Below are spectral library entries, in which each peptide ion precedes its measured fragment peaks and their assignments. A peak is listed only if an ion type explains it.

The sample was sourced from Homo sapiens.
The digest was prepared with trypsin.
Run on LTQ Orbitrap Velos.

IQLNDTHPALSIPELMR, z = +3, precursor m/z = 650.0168
(141.102 | 4) (PA-CO internal)
(169.097 | 7) (PA internal)
(175.119 | 15) (y1)
(201.122 | 4) (LS internal)
(225.123 | 6) (b2-NH3)
(227.102 | 4) (PE internal)
(242.149 | 21) (b2)
(323.174 | 6) (y5(2+))
(340.185 | 8) (IPE internal)
(419.241 | 17) (y3)
(548.286 | 7) (y4)
(628.310 | 17) (y5-NH3)
(645.341 | 44) (y5)
(845.449 | 21) (y7)
(958.541 | 20) (y8)
(1029.576 | 16) (y9)
(1126.635 | 100) (y10)
Estimated probability: 99%

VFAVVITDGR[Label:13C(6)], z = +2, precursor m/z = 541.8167
(86.097 | 33) (imm L/I)
(120.081 | 100) (imm F)
(143.117 | 8) (AV-CO internal)
(164.113 | 10) (y1-NH3)
(171.112 | 4) (AV internal)
(171.149 | 4) (VV-CO internal)
(181.139 | 10) (y1)
(185.164 | 9) (VI-CO internal)
(191.117 | 4) (FA-CO internal)
(199.144 | 4) (VV internal)
(213.159 | 4) (VI internal)
(219.112 | 12) (FA internal)
(219.149 | 73) (a2)
(221.134 | 4) (y2-NH3)
(238.160 | 70) (y2)
(247.144 | 59) (b2)
(270.180 | 10) (AVV internal)
(318.181 | 38) (b3)
(336.159 | 3) (y3-NH3)
(353.186 | 4) (y3)
(437.208 | 3) (y4-NH3)
(454.232 | 9) (y4)
(567.318 | 26) (y5)
(666.387 | 39) (y6)
(765.460 | 16) (y7)
(836.495 | 33) (y8)
Estimated probability: 99%

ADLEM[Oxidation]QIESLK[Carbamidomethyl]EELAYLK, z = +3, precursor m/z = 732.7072
(159.075 | 56) (a2)
(187.070 | 61) (b2)
(260.196 | 100) (y2)
(300.154 | 65) (b3)
(314.169 | 15) (ELA internal)
(348.192 | 17) (LAY internal)
(358.160 | 15) (DLE internal)
(389.183 | 22) (M[Oxidation]QI internal)
(423.259 | 97) (y3)
(494.296 | 51) (y4)
(518.224 | 25) (LEM[Oxidation]Q internal)
(607.379 | 25) (y5)
(625.855 | 18) (y10(2+))
(681.365 | 23) (y11-H2O(2+))
(690.368 | 19) (y11(2+))
(736.420 | 30) (y6)
(802.426 | 26) (y13-NH3(2+))
(865.458 | 94) (y7)
(940.480 | 30) (y15-NH3(2+))
(1050.580 | 59) (y8)
(1250.692 | 58) (y10)
(1379.740 | 60) (y11)
Estimated probability: 90%

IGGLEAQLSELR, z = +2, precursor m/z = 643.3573
(101.071 | 11) (imm Q)
(102.055 | 10) (imm E)
(112.088 | 5) (imm R-NH3)
(143.118 | 42) (a2)
(158.092 | 8) (y1-NH3)
(171.112 | 53) (b2)
(175.119 | 41) (y1)
(200.103 | 10) (AQ internal)
(200.139 | 19) (a3)
(215.140 | 6) (LE-CO internal)
(217.082 | 6) (SE internal)
(228.134 | 100) (b3)
(242.150 | 4) (QL internal)
(243.133 | 18) (LE internal)
(271.176 | 11) (y2-NH3)
(288.202 | 46) (y2)
(300.155 | 5) (GLE internal)
(311.135 | 11) (EAQ-H2O internal)
(313.222 | 33) (a4)
(329.145 | 7) (EAQ internal)
(329.183 | 7) (QLS internal)
(341.218 | 6) (b4)
(357.175 | 12) (GGLE internal)
(371.192 | 5) (GLEA internal)
(400.219 | 5) (y3-NH3)
(417.243 | 8) (y3)
(487.251 | 6) (y4-NH3)
(504.276 | 39) (y4)
(617.360 | 38) (y5)
(727.412 | 6) (y6-H2O)
(728.393 | 13) (y6-NH3)
(745.418 | 42) (y6)
(799.427 | 5) (y7-NH3)
(816.455 | 91) (y7)
(927.490 | 11) (y8-H2O)
(945.496 | 72) (y8)
(1058.578 | 9) (y9)
(1115.609 | 15) (y10)
(1154.610 | 5) (y11-H2O)
(1172.625 | 47) (y11)
Estimated probability: 99%